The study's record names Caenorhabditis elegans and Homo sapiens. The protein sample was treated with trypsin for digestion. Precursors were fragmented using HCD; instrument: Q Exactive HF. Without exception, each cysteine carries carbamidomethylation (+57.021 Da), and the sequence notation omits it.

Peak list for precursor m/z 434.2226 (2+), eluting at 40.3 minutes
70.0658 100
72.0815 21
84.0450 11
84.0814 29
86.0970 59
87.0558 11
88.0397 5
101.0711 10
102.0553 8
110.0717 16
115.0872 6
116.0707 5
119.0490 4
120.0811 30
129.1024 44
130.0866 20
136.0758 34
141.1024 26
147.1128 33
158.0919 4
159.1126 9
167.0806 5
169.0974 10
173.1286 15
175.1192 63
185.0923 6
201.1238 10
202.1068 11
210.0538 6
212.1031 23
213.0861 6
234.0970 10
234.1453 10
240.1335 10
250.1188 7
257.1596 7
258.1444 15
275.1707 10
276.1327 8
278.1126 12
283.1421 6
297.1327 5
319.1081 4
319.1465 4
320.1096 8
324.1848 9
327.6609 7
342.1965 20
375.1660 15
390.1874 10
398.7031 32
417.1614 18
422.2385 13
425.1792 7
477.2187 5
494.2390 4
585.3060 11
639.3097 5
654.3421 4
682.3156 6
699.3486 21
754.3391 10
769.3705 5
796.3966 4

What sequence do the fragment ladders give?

Given a precursor m/z of 434.2226 and a charge of 2+, the neutral mass equals 866.431 Da.

y ions read from the C-terminal end; the starting point is water plus a proton (19.018):
y1 147.1128: +128.0950 = K
y2 275.1707: +128.0579 = Q
y3 422.2385: +147.0678 = F
y4 585.3060: +163.0675 = Y
y5 699.3486: +114.0426 = N
y6 796.3966: +97.0480 = P
Last y ion to whole peptide (MH+): 71.04 = A

b ladder (N-terminus first), start = proton (1.007):
b2 169.0974: +168.0901 = possibly A + P (order not shown)
b3 283.1421: +114.0447 = N

This spectrum was matched to APNYFQK, which has a computed mass of 866.429 Da.

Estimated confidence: secure, 99%
Ions assigned: 70.0658 imm. P, 129.1024 y1-H2O, 136.0758 imm. Y, 147.1128 y1, 398.7031 y6++, 120.0811 imm. F, 84.0814 imm. K-NH3, 141.1024 a2, 699.3486 y5, 130.0866 y1-NH3, 258.1444 y2-NH3, 375.1660 int. PNY, 422.2385 y3, 84.0450 imm. Q-NH3, 585.3060 y4, 87.0558 imm. N, 275.1707 y2, 101.0711 imm. Q, 169.0974 b2, 390.1874 y6-NH3++, 257.1596 y2-H2O, 425.1792 int. NYF, 682.3156 y5-NH3, 283.1421 b3, 796.3966 y6